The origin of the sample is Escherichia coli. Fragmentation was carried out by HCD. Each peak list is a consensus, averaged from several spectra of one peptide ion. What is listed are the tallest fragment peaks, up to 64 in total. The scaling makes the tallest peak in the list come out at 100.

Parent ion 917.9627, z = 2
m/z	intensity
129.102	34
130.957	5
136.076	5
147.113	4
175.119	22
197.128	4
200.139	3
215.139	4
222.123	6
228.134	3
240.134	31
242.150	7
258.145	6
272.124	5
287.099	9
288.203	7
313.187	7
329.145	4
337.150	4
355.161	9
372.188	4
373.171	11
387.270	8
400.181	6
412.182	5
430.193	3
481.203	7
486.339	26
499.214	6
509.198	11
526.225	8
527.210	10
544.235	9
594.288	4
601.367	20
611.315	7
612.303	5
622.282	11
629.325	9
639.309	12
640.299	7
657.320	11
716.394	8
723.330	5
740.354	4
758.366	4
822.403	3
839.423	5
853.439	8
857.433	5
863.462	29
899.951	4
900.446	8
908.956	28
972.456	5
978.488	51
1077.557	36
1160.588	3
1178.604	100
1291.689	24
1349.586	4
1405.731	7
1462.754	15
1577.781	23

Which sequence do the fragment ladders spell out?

The precursor ion (m/z 917.9627, charge 2+) has a neutral mass of 1833.911 Da.

y series | from C-terminus | start H2O + H+ (19.018):
y1 175.119: +156.101 = R
y2 288.203: +113.084 = L/I
y3 387.270: +99.067 = V
y4 486.339: +99.069 = V
y5 601.367: +115.028 = D
y6 716.394: +115.027 = D
y7 863.462: +147.068 = F
y8 978.488: +115.026 = D
y9 1077.557: +99.069 = V
y10 1178.604: +101.047 = T
y11 1291.689: +113.085 = L/I
y12 1405.731: +114.042 = N
y13 1462.754: +57.023 = G
y14 1577.781: +115.027 = D
Interval from the last y ion to the full peptide (MH+): 257.14 = possibly E + K, or R + T

Here is the b series, read from the N-terminus and starting from a proton (1.007):
b2 258.145: +257.138 = possibly E + K, or R + T
b3 373.171: +115.026 = D
b4 430.193: +57.022 = G
b5 544.235: +114.042 = N
b6 657.320: +113.085 = L/I
b7 758.366: +101.046 = T
b8 857.433: +99.067 = V
b9 972.456: +115.023 = D
b ion 1349.586: +377.130 = an unread stretch

These singly charged ions give only part of the sequence: [257.138]DGNLTVDFDDVVLR. L stands for leucine or isoleucine, which have the same mass.

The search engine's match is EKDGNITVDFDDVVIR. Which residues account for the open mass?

EK weighs 257.138, for the gap of 257.138.
The whole peptide comes to 1833.911 Da, against 1833.911 measured.

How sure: 99%
Annotated peaks: 175.119 is y1, 288.203 is y2, 387.270 is y3, 486.339 is y4, 601.367 is y5, 716.394 is y6, 863.462 is y7, 978.488 is y8, 1077.557 is y9, 1178.604 is y10, 1291.689 is y11, 1405.731 is y12, 1462.754 is y13, 1577.781 is y14, 853.439 is y15++, 258.145 is b2, 373.171 is b3, 430.193 is b4, 544.235 is b5, 657.320 is b6, 758.366 is b7, 857.433 is b8, 972.456 is b9, 1349.586 is b12, 1160.588 is y10-H2O, 240.134 is b2-H2O, 355.161 is b3-H2O, 412.182 is b4-H2O, 526.225 is b5-H2O, 527.210 is b5-NH3, 639.309 is b6-H2O, 640.299 is b6-NH3, 740.354 is b7-H2O, 839.423 is b8-H2O, 629.325 is a6, 908.956 is p-H2O++, 197.128 is int(IT-H2O), 200.139 is int(NI-CO), 215.139 is int(IT), 228.134 is int(NI), 287.099 is int(DGN), 400.181 is int(DGNI)